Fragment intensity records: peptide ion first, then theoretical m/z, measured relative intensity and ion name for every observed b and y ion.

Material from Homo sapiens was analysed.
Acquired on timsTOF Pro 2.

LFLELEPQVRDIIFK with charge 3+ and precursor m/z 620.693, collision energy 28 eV
261.1598(0.214) <b2>
294.1812(0.403) <y2>
374.2438(0.172) <b3>
407.2653(0.134) <y3>
503.2864(0.349) <b4>
558.3322(0.819) <y9 2+>
616.3705(0.428) <b5>
622.8535(0.281) <y10 2+>
679.3956(0.706) <y11 2+>
743.9169(0.685) <y12 2+>
745.4131(0.361) <b6>
800.4589(1.000) <y13 2+>
873.9931(0.458) <y14 2+>
1115.6571(0.378) <y9>

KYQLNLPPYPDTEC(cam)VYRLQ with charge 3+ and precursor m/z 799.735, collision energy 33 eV
380.7213(0.150) <b6 2+>
416.2616(0.171) <y3>
419.7156(0.291) <y6 2+>
420.2242(0.224) <b3>
429.2476(0.607) <b7 2+>
477.7740(0.337) <b8 2+>
533.3082(0.113) <b4>
534.7607(0.358) <y8 2+>
559.3057(0.275) <b9 2+>
579.3250(0.302) <y4>
640.8006(0.975) <y10 2+>
647.3511(0.298) <b5>
665.3455(0.254) <b11 2+>
678.3933(0.448) <y5>
715.8694(0.159) <b12 2+>
760.4352(0.714) <b6>
780.3907(0.312) <b13 2+>
819.3851(1.000) <y13 2+>
838.4240(0.351) <y6>
857.4880(0.199) <b7>
860.4060(0.224) <b14 2+>
954.5407(0.224) <b8>
967.4666(0.169) <y7>
989.4906(0.178) <y16 2+>
991.4719(0.263) <b16 2+>
1053.5199(0.199) <y17 2+>
1068.5143(0.192) <y8>
1069.5225(0.213) <b17 2+>
1117.6040(0.298) <b9>
1126.0645(0.272) <b18 2+>
1183.5413(0.333) <y9>
1280.5940(0.381) <y10>
1540.7101(0.155) <y12>

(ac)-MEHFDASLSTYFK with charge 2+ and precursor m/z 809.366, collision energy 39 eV
294.1812(0.480) <y2>
303.1009(0.451) <b2>
440.1598(0.961) <b3>
457.2445(0.730) <y3>
558.2922(0.446) <y4>
587.2283(0.956) <b4>
645.3243(0.279) <y5>
702.2552(1.000) <b5>
758.4083(0.196) <y6>
773.2923(0.441) <b6>
845.4404(0.240) <y7>
860.3243(0.476) <b7>
916.4775(0.397) <y8>
973.4084(0.446) <b8>
1031.5044(0.118) <y9>
1060.4404(0.127) <b9>
1161.4882(0.721) <b10>
1178.5729(0.044) <y10>
1324.5514(0.466) <b11>

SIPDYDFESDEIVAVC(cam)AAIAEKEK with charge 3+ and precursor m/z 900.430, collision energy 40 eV
404.2504(0.520) <y3>
533.2930(0.280) <y4>
595.3159(0.540) <y11 2+>
604.3301(0.400) <y5>
644.8501(0.440) <y12 2+>
701.3922(0.660) <y13 2+>
717.4141(0.300) <y6>
859.4883(0.593) <y8>
866.9429(0.767) <y16 2+>
931.4642(0.467) <y17 2+>
967.4044(0.307) <b8>
1004.9984(0.547) <y18 2+>
1019.5190(0.646) <y9>
1062.5120(0.793) <y19 2+>
1118.5874(0.347) <y10>
1144.0436(0.693) <y20 2+>
1189.6245(0.180) <y11>
1201.5570(0.787) <y21 2+>
1250.0834(1.000) <y22 2+>
1288.6930(0.273) <y12>
1298.5059(0.653) <b11>

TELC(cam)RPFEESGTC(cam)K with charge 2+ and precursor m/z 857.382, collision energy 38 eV
465.2126(0.815) <y4>
552.2446(1.000) <y5>
660.3134(0.835) <b5>
904.4346(0.757) <b7>
1370.5828(0.291) <y11>

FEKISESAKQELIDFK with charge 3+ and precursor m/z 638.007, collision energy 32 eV
277.1183(0.456) <b2>
589.8244(0.284) <y10 2+>
635.3763(0.291) <y5>
639.3223(0.480) <b11 2+>
654.3457(0.358) <y11 2+>
697.8618(1.000) <y12 2+>
754.4037(0.128) <y13 2+>
764.4189(0.462) <y6>
809.9198(0.300) <b14 2+>
818.4512(0.260) <y14 2+>
882.9725(0.367) <y15 2+>
883.4540(0.242) <b15 2+>
892.4775(0.217) <y7>
1020.5724(0.165) <y8>
1091.6095(0.272) <y9>
1178.6416(0.162) <y10>
1394.7162(0.125) <y12>

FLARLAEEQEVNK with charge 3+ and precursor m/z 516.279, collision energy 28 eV
180.6157(0.076) <y3 2+>
261.1557(1.000) <y2>
261.1598(0.681) <b2>
360.2242(0.647) <y3>
617.3253(0.605) <y5>
643.8386(0.899) <y11 2+>
643.8406(0.185) <b11 2+>
700.3806(0.353) <y12 2+>
746.3679(0.319) <y6>
801.4617(0.454) <b7>
875.4105(0.815) <y7>
1058.5629(0.168) <b9>

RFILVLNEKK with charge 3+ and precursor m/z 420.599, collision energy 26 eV
417.2609(0.643) <b3>
518.2933(1.000) <y4>
530.3449(0.954) <b4>
629.4133(0.457) <b5>
631.3774(0.305) <y5>

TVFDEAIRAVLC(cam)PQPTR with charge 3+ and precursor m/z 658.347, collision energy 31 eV
201.1234(0.319) <b2>
299.6690(0.272) <y5 2+>
373.2194(0.275) <y3>
379.6843(0.353) <y6 2+>
463.2187(0.267) <b4>
501.2780(0.161) <y4>
502.2640(0.203) <b9 2+>
598.3307(0.306) <y5>
599.3297(0.711) <y10 2+>
608.3402(0.139) <b11 2+>
663.2985(0.194) <b6>
691.3903(0.258) <y12 2+>
755.9116(0.261) <y13 2+>
758.3614(0.247) <y6>
776.3825(0.139) <b7>
813.4250(0.244) <y14 2+>
871.4454(0.178) <y7>
886.9592(1.000) <y15 2+>
936.4935(0.067) <y16 2+>
970.5139(0.256) <y8>
1003.5208(0.244) <b9>
1041.5510(0.025) <y9>
1102.5891(0.206) <b10>
1215.6732(0.147) <b11>

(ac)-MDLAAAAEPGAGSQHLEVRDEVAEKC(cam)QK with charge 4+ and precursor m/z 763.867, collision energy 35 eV
289.0853(0.244) <b2>
402.1693(0.682) <b3>
473.2065(1.000) <b4>
496.2475(0.258) <y8 2+>
544.2436(0.277) <b5>
615.2807(0.567) <b6>
681.3457(0.456) <y11 2+>
686.3178(0.277) <b7>
763.3767(0.627) <y6>
802.4091(0.253) <y13 2+>
846.3883(0.548) <b17 2+>
870.9385(0.359) <y14 2+>
991.4877(0.378) <y8>
1006.9946(0.364) <y17 2+>
1042.5131(0.553) <y18 2+>
1071.0238(0.309) <y19 2+>
1106.5146(0.281) <y9>
1119.5502(0.659) <y20 2+>
1145.5421(0.323) <b22 2+>
1184.0715(0.438) <y21 2+>
1219.5901(0.240) <y22 2+>

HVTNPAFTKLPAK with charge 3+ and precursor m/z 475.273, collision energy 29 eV
218.1499(0.116) <y2>
237.1346(0.152) <b2>
315.2027(0.286) <y3>
329.2183(0.049) <y6 2+>
338.1823(0.108) <b3>
384.1954(0.144) <b7 2+>
428.2867(0.143) <y4>
452.2252(1.000) <b4>
486.7975(0.309) <y9 2+>
549.2780(0.143) <b5>
555.3087(0.162) <b10 2+>
556.3817(0.179) <y5>
620.3151(0.177) <b6>
639.3537(0.203) <b12 2+>
657.4294(0.137) <y6>
767.3835(0.082) <b7>
804.4978(0.234) <y7>
868.4312(0.118) <b8>
875.5349(0.097) <y8>
972.5877(0.093) <y9>

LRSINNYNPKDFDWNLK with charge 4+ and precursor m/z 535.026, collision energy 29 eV
260.1969(0.348) <y2>
349.7008(0.790) <b6 2+>
357.2245(0.343) <b3>
374.2398(0.724) <y3>
470.3085(0.762) <b4>
533.2719(0.420) <y8 2+>
560.3191(0.520) <y4>
581.7982(1.000) <y9 2+>
584.3514(0.834) <b5>
638.8196(0.630) <y10 2+>
675.3461(0.387) <y5>
698.3944(0.978) <b6>
720.3513(0.807) <y11 2+>
777.3728(0.486) <y12 2+>
822.4145(0.542) <y6>
861.4577(0.315) <b7>
937.4414(0.619) <y7>
939.4501(0.552) <b15 2+>
975.5007(0.227) <b8>
1065.5364(0.354) <y8>
1162.5891(0.155) <y9>
1276.6321(0.050) <y10>